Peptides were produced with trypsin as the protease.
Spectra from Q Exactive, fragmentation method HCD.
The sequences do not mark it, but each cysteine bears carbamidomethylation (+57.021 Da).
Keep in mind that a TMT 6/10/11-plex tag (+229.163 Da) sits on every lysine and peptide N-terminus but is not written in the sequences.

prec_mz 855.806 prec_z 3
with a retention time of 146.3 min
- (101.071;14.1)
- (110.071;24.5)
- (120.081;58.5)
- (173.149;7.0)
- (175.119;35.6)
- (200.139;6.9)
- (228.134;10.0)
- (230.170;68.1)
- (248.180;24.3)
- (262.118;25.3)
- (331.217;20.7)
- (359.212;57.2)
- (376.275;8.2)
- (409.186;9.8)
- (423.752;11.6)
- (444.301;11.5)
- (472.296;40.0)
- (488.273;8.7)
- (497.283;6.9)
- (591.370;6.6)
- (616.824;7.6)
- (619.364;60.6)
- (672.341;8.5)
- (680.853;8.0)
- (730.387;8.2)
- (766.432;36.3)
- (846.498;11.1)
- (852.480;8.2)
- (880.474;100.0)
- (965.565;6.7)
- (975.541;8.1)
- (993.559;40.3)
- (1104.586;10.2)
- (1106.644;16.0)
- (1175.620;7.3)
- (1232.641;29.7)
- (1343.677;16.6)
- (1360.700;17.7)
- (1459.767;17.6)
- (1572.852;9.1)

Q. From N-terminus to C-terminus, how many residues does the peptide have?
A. 18 residues long.

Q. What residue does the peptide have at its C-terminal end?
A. It is arginine (R).

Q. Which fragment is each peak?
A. y1 +R at 175.119, y3 2+ +KE at 331.217, y5 +AN at 846.498, y5 2+ at 423.752, y6 +E at 975.541, y6 2+ at 488.273, y7 +E at 1104.586, y8 +A at 1175.620, y9 +G at 1232.641, y9 2+ at 616.824, y10 +Q at 1360.700, y10 2+ at 680.853, y11 +V at 1459.767, y11 2+ at 730.387, y12 +L at 1572.852, b1 +E at 359.212, b2 +I at 472.296, b3 +F at 619.364, b4 +F at 766.432, b5 +N at 880.474, b6 +I at 993.559, b7 +L at 1106.644, y10-NH3 at 1343.677, y10-NH3 2+ at 672.341, a2 at 444.301, a3 at 591.370, a5 at 852.480, a6 at 965.565, int. NI-CO at 200.139, int. NI at 228.134, int. FN at 262.118, int. FFN at 409.186, Q immonium at 101.071, F immonium at 120.081, whole tag at 230.170

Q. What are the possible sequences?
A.
* EIFFNILVQGAEEANKER - 0.99

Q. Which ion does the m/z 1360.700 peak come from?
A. The identity of the m/z 1360.700 peak is y10: the last 10 residues (QGAEEANKER), charge 1+.

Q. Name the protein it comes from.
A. Protein OS-9 (Os9, Q8K2C7), residues 625 to 642.